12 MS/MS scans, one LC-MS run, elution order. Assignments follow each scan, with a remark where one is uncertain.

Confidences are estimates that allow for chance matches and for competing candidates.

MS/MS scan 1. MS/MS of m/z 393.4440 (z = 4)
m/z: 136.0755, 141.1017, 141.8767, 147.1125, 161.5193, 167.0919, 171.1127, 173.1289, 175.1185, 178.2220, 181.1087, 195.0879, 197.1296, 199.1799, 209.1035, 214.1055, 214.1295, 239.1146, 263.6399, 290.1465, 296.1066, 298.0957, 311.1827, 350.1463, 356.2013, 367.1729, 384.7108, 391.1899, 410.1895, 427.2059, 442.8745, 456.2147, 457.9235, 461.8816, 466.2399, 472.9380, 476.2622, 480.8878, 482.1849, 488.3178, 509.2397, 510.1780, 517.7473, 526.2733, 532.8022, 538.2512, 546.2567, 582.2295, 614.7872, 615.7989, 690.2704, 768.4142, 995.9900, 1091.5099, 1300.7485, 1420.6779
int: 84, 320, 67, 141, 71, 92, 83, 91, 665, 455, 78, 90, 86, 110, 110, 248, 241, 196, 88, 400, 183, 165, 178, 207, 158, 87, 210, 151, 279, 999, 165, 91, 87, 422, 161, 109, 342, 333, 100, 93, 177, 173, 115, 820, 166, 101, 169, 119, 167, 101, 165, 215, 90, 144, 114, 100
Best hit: LQTHC[Carbamidomethyl]YK[GG]VHDR (confidence 0.99)
Assigned peaks: [(136.0755, "immonium Y"), (175.1185, "y1+"), (214.1055, "y3++"), (239.1146, "TH internal"), (263.6399, "y4++"), (290.1465, "y2+"), (298.0957, "HC[Carbamidomethyl] internal"), (367.1729, "QTH internal"), (384.7108, "y5++"), (410.1895, "y8+++"), (427.2059, "y3+"), (466.2399, "y6++"), (509.2397, "y4-NH3+"), (526.2733, "y4+"), (546.2567, "y7++"), (614.7872, "y8++"), (768.4142, "y5+"), (1091.5099, "y7+")]

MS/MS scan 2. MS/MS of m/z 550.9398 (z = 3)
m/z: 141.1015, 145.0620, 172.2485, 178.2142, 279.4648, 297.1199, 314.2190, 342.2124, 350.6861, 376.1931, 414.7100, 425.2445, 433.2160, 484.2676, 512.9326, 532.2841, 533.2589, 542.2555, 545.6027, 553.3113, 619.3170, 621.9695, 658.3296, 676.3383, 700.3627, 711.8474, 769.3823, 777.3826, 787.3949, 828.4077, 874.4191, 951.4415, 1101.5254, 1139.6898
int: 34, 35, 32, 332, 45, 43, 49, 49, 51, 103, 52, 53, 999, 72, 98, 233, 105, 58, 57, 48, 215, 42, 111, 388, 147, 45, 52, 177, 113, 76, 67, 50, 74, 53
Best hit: K[GG]VQTESSTGSVGSNR (confidence 0.99)
Assigned peaks: [(145.0620, "GS internal"), (314.2190, "a2+"), (342.2124, "b2+"), (350.6861, "b5++"), (376.1931, "y3+"), (433.2160, "y4+"), (532.2841, "y5+"), (553.3113, "b4-H2O+"), (619.3170, "y6+"), (658.3296, "y7-H2O+"), (676.3383, "y7+"), (700.3627, "b5+"), (769.3823, "b6-H2O+"), (777.3826, "y8+"), (787.3949, "b6+"), (874.4191, "b7+"), (951.4415, "y10+"), (1101.5254, "b10-H2O+")]

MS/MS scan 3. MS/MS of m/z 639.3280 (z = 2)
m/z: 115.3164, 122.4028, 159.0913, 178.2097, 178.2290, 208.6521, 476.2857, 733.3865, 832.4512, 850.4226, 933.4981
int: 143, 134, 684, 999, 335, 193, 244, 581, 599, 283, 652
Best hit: ASWTVQESK[GG]K (confidence 0.75); else ASWTVQESKK[GG] (confidence 0.15)
Positional isomers that this scan does not fully resolve.
Assigned peaks (first sequence): [(159.0913, "immonium W"), (476.2857, "y3+"), (733.3865, "y5+"), (832.4512, "y6+"), (933.4981, "y7+")]

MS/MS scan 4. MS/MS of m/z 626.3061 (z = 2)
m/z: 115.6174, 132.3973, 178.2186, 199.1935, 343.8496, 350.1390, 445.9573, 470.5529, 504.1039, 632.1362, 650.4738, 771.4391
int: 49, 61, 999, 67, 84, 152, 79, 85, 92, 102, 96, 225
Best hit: YGEMPVDK[GG]AK (confidence 0.55); else YGEMPVDKAK[GG] (confidence 0.05); else none of these (confidence 0.40)
Positional isomers that this scan does not fully resolve.
Assigned peaks (first sequence): [(350.1390, "b3+"), (771.4391, "y6+")]

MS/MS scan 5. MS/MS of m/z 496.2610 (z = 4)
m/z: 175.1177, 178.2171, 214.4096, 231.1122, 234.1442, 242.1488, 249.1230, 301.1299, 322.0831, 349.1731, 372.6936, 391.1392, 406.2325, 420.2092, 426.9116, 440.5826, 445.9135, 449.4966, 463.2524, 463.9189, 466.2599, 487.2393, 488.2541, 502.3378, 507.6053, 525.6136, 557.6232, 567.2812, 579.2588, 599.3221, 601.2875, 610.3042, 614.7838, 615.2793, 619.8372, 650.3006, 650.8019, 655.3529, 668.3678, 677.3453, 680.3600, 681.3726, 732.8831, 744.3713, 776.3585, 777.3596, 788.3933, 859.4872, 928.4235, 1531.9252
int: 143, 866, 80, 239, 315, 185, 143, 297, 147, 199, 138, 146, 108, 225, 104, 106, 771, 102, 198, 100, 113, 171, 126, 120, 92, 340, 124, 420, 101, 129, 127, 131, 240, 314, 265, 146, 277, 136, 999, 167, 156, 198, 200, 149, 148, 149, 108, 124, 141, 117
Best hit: EFIQEPAK[GG]NRPGPQTR (confidence 0.90)
Assigned peaks: [(175.1177, "y1+"), (249.1230, "a2+"), (406.2325, "y7++"), (445.9135, "y11+++"), (463.2524, "y8++"), (619.8372, "y10++"), (655.3529, "y6+"), (668.3678, "y11++"), (732.8831, "y12++"), (788.3933, "y13-NH3++")]

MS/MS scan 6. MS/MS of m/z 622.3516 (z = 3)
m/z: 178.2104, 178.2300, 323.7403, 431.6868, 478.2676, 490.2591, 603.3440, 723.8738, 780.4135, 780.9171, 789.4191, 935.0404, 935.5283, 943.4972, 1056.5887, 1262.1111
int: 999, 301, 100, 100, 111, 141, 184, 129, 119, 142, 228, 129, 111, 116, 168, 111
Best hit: LKNPK[GG]NPGLWLESVR (confidence 0.45); else LK[GG]NPKNPGLWLESVR (confidence 0.40)
Positional isomers that this scan does not fully resolve.
Assigned peaks (first sequence): [(490.2591, "y4+"), (603.3440, "y5+"), (789.4191, "y6+"), (1056.5887, "y9+")]

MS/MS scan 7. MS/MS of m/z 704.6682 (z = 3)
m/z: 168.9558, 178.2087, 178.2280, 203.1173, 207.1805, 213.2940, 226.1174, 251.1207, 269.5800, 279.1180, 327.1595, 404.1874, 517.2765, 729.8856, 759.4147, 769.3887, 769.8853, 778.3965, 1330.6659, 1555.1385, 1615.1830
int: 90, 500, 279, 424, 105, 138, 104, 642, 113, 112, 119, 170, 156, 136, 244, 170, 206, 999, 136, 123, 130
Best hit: FMYDPQTDQNIK[GG]INDR (confidence 0.90)
Assigned peaks: [(226.1174, "PQ internal"), (251.1207, "a2+"), (279.1180, "b2+"), (404.1874, "y3+"), (517.2765, "y4+"), (759.4147, "y5+"), (769.3887, "y12-H2O++"), (769.8853, "y12-NH3++"), (778.3965, "y12++"), (1330.6659, "y10+")]

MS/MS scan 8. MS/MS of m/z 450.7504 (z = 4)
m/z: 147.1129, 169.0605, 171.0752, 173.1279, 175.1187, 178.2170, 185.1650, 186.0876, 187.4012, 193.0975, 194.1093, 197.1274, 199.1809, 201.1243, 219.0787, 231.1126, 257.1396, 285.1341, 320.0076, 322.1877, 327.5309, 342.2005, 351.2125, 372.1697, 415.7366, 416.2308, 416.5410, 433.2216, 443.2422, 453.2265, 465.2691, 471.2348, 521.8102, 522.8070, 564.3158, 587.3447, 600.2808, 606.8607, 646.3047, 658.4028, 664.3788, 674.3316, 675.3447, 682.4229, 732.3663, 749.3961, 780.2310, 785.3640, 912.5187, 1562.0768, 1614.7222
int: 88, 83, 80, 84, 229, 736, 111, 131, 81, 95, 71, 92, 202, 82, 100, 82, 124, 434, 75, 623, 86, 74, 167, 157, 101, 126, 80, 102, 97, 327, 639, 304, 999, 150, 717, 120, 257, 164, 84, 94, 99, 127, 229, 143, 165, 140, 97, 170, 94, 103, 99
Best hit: LLDMDGIIVEK[GG]QRR (confidence 0.99)
Assigned peaks: [(175.1187, "y1+"), (199.1809, "a2+"), (342.2005, "b3+"), (351.2125, "y4++"), (415.7366, "y5++"), (465.2691, "y6++"), (521.8102, "y7++"), (606.8607, "y9++"), (664.3788, "y10++"), (912.5187, "y6-NH3+")]
Likely also present: HFSVEGQLEFR [z=3] - b2+ 285.1341, y2+ 322.1877, b3+ 372.1697, b4+ 471.2348, y4+ 564.3158, b5+ 600.2808, y6+ 749.3961, b7+ 785.3640

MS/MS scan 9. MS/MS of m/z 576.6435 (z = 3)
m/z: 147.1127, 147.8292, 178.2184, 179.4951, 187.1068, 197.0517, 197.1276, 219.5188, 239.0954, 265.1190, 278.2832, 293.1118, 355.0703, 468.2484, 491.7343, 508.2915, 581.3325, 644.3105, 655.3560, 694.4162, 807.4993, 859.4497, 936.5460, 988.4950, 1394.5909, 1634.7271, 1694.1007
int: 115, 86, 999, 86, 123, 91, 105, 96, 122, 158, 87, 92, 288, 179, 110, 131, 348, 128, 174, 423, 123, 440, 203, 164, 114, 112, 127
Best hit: QIQQYMK[GG]IISSFK (confidence 0.90)
Assigned peaks: [(147.1127, "y1+"), (468.2484, "y4+"), (581.3325, "y5+"), (644.3105, "b5-NH3+"), (694.4162, "y6+"), (936.5460, "y7+")]

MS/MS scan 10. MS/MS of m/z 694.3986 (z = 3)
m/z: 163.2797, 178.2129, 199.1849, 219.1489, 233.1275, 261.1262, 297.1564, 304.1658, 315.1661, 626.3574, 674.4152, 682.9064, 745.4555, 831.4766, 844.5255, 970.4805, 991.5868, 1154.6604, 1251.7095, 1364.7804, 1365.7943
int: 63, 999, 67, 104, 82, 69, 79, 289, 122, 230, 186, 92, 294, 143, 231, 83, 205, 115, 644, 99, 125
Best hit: GVFVQSVLPYFVATK[GG]LAK (confidence 0.90)
Assigned peaks: [(297.1564, "VQS-H2O internal"), (304.1658, "b3+"), (315.1661, "VQS internal"), (626.3574, "y10++"), (674.4152, "y5+"), (682.9064, "y11++"), (745.4555, "y6+"), (831.4766, "y14-NH3++"), (844.5255, "y7+"), (991.5868, "y8+"), (1154.6604, "y9+"), (1251.7095, "y10+"), (1364.7804, "y11+"), (1365.7943, "y11+ isotope")]

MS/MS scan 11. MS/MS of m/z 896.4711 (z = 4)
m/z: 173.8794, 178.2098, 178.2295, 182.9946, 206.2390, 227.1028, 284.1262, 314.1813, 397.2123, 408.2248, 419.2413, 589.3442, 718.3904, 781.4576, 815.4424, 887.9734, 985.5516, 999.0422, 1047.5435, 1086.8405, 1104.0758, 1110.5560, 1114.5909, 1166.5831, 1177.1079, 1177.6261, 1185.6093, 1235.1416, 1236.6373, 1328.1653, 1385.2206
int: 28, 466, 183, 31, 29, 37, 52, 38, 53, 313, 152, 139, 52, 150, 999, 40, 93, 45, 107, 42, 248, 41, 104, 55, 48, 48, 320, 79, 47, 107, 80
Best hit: AK[GG]GPVTIPYPLFQSHVEDLYVEGLPEGIPFR (confidence 0.90)
Assigned peaks: [(227.1028, "PE internal"), (284.1262, "PEG internal"), (314.1813, "b2+"), (408.2248, "y7++"), (419.2413, "y3+"), (589.3442, "y5+"), (718.3904, "y6+"), (781.4576, "b7+"), (815.4424, "y7+"), (985.5516, "y9+"), (1047.5435, "b18++"), (1104.0758, "b19++"), (1114.5909, "y10+"), (1166.5831, "y20++"), (1177.1079, "b20-NH3++"), (1185.6093, "b20++"), (1235.1416, "b21++"), (1328.1653, "b23++")]

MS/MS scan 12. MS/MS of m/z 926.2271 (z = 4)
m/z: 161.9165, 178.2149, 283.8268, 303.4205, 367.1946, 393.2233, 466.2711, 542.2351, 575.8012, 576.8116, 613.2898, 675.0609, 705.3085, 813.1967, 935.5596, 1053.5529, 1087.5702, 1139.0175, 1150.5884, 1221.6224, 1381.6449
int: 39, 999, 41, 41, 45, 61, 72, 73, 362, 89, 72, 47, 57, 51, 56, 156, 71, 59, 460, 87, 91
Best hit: QSLGELIGTLNAAK[GG]VPADTEVVC[Carbamidomethyl]APPTAYIDFAR (confidence 0.60); else none of these (confidence 0.40)
Assigned peaks: [(367.1946, "APPT internal"), (393.2233, "y3+"), (575.8012, "y10++"), (1053.5529, "y9+"), (1150.5884, "y10+"), (1221.6224, "y11+"), (1381.6449, "y12+")]

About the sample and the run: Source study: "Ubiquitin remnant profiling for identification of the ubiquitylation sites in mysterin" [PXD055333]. Origin (species): Homo sapiens. Sample conditions: strain: HEK293T; material: cells; genotype: mysterin RZ finger mutant (H4509A) overexpression; extract: K-ε-GG ubiquitin remnant peptide enrichment. Peptides were produced with trypsin as the protease. The instrument in this experiment was Orbitrap Fusion Lumos; ions were fragmented by HCD.